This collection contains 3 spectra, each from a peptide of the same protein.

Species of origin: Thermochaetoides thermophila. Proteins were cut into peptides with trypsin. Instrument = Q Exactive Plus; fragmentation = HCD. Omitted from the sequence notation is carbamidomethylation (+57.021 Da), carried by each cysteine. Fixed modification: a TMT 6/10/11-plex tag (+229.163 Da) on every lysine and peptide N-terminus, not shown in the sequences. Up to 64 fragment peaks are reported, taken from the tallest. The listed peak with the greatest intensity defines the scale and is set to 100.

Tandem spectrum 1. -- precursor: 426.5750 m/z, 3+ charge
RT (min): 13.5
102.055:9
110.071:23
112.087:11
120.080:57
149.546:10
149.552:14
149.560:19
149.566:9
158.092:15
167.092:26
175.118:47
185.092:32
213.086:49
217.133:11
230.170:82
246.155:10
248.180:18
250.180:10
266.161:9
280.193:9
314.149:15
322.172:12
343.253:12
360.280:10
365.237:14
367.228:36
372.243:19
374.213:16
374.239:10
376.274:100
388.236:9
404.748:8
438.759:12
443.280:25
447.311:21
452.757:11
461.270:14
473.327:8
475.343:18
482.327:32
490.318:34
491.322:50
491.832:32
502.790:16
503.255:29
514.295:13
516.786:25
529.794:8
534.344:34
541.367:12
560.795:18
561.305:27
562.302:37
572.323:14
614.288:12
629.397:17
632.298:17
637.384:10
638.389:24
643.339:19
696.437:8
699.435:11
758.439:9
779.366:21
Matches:
1. LRFEEQAR: 99%
Peak annotations:
- immonium E, 102.055
- immonium R-NH3, 112.087
- immonium F, 120.080
- y1-NH3, 158.092
- y1, 175.118
- intact tag, 230.170
- y2, 246.155
- b2^2, 250.180
- b1, 343.253
- y3, 374.213
- b4^2, 388.236
- b5^2, 452.757
- b2-NH3, 482.327
- y4, 503.255
- b6^2, 516.786
- y5-H2O, 614.288
- b3-NH3, 629.397
- y5, 632.298
- b4-NH3, 758.439
- y6, 779.366

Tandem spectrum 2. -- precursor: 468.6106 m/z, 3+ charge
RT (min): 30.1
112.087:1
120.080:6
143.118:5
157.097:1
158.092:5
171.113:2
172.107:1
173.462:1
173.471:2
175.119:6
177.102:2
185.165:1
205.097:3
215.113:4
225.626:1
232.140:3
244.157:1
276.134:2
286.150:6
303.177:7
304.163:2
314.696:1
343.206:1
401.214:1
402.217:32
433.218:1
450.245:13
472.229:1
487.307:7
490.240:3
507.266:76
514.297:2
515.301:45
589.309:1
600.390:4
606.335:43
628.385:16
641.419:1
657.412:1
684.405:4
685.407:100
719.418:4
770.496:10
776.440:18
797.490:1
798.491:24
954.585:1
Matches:
1. GDIIGIVGFAGR: 99%
Peak annotations:
- immonium R-NH3, 112.087
- immonium F, 120.080
- int(IG-CO), 143.118
- int(VG), 157.097
- y1-NH3, 158.092
- int(IG), 171.113
- y1, 175.119
- int(GF-CO), 177.102
- int(GF), 205.097
- y2-NH3, 215.113
- y4^2, 225.626
- y2, 232.140
- int(GFA), 276.134
- y3-NH3, 286.150
- y3, 303.177
- int(VGF), 304.163
- b2, 402.217
- y4-NH3, 433.218
- y4, 450.245
- a3, 487.307
- y5-NH3, 490.240
- y5, 507.266
- b3, 515.301
- y6-NH3, 589.309
- a4, 600.390
- y6, 606.335
- b4, 628.385
- a5, 657.412
- b5, 685.407
- y7, 719.418
- a6, 770.496
- y8, 776.440
- b6, 798.491
- b8, 954.585

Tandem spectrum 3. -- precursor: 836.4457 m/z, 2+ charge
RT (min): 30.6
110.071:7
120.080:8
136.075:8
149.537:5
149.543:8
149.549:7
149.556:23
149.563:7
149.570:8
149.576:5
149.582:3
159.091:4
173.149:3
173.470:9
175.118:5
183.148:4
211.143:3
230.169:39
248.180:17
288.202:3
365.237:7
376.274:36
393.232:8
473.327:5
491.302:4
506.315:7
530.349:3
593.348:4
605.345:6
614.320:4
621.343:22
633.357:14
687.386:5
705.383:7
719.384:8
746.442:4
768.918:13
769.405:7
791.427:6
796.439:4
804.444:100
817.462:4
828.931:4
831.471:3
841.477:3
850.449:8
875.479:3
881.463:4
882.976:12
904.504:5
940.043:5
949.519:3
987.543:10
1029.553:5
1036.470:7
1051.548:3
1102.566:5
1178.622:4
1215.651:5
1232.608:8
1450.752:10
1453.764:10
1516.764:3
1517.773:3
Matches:
1. YLDM(ox)LWNDK: 99%
Peak annotations:
- immonium Y, 136.075
- immonium W, 159.091
- intact tag, 230.169
- a1, 365.237
- y1, 376.274
- b1, 393.232
- y2, 491.302
- b2, 506.315
- a3, 593.348
- y3, 605.345
- b3, 621.343
- y4, 791.427
- p-CH4SO^2, 804.444
- b5-CH4SO, 817.462
- b5, 881.463
- y5, 904.504
- y6-CH4SO, 987.543
- y6, 1051.548
- y7-CH4SO, 1102.566
- y8-CH4SO, 1215.651
- b8-CH4SO, 1232.608

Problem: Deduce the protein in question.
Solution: Probable lysine--tRNA ligase, cytoplasmic (CTHT_0044380, G0S934, Chaetomium thermophilum).

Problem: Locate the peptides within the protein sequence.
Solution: GDIIGIVGFAGR (189-200), YLDMLWNDK (250-258), LRFEEQAR (527-534).

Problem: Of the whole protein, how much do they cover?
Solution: Sequence coverage: 29/656 residues, 4%.